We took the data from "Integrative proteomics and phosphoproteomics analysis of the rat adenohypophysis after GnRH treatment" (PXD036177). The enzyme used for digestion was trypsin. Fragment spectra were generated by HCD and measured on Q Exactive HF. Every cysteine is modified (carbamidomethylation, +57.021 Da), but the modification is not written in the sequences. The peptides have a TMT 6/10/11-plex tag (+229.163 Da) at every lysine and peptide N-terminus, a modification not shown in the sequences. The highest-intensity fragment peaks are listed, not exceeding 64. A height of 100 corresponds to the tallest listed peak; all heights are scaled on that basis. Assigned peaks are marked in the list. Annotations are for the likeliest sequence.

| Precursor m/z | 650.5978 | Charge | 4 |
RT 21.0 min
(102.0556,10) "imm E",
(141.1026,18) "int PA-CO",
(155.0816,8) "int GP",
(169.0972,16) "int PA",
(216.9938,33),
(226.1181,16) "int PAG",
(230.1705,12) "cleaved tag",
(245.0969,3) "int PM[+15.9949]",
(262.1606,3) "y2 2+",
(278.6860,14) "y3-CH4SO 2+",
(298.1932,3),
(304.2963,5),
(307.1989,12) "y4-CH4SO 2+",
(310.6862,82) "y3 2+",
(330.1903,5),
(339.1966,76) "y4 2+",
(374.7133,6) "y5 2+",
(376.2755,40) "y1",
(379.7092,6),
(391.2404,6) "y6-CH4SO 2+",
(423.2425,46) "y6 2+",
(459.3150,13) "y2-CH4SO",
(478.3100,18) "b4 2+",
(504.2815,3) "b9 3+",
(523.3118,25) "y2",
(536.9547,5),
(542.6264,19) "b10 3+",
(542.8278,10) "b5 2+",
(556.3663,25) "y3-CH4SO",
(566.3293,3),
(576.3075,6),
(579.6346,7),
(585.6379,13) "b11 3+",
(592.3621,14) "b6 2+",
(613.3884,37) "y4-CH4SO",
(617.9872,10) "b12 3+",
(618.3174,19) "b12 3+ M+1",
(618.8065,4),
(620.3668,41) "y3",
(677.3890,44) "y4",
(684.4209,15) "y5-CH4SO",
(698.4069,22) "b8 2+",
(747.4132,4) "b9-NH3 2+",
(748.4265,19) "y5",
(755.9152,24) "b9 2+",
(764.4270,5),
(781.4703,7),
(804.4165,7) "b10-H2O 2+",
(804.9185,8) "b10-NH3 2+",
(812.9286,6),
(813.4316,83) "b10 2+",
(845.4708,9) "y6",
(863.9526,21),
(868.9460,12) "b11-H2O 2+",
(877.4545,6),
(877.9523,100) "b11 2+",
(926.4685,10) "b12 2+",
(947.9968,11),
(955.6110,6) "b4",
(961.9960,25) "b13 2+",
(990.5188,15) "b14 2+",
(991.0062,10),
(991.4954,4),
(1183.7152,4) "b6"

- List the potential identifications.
  KRPDEVPDDDEPAGPM[+15.9949]K, probability 99%